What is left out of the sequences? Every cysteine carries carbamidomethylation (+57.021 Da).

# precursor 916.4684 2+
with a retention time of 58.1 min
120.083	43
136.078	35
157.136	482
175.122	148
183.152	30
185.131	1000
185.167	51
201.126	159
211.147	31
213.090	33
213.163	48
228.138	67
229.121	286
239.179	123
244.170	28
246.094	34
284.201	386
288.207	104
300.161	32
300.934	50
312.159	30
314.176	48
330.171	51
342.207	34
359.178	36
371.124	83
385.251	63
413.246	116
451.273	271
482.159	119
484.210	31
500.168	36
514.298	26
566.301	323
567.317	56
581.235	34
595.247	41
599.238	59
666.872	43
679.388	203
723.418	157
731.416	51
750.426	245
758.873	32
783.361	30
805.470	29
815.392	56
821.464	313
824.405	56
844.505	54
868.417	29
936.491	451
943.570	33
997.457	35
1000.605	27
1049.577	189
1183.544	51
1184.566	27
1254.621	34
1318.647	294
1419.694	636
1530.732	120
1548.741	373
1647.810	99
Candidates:
1) ALVETN(-17.03)GDIDAAIDYLR: 70%
2) another sequence or form: 30%
Peaks accounted for:
136.078: imm(Y)
157.136: a2+
175.122: y1+
185.131: b2+
185.167: int. LV-CO
201.126: int. VE-CO
213.163: int. LV
229.121: int. VE
284.201: b3+
288.207: y2+
300.161: int. IDA
312.159: int. VET-H2O
330.171: int. VET
342.207: int. LVE
371.124: int. TN(-17.03)GD
385.251: a4+
413.246: b4+
451.273: y3+
514.298: b5+
566.301: y4+
679.388: y5+
750.426: y6+
783.361: b8+
821.464: y7+
824.405: y15++
936.491: y8+
1049.577: y9+
1318.647: y12+
1419.694: y13+
1530.732: y14-H2O+
1548.741: y14+
1647.810: y15+

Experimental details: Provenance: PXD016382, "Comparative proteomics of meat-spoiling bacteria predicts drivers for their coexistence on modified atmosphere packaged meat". Sample conditions: material: bacterial cells; medium: meat simulation medium; time: exponential growth phase. Enzyme used for proteolysis: trypsin. Which instrument and fragmentation? Q Exactive HF-X and HCD.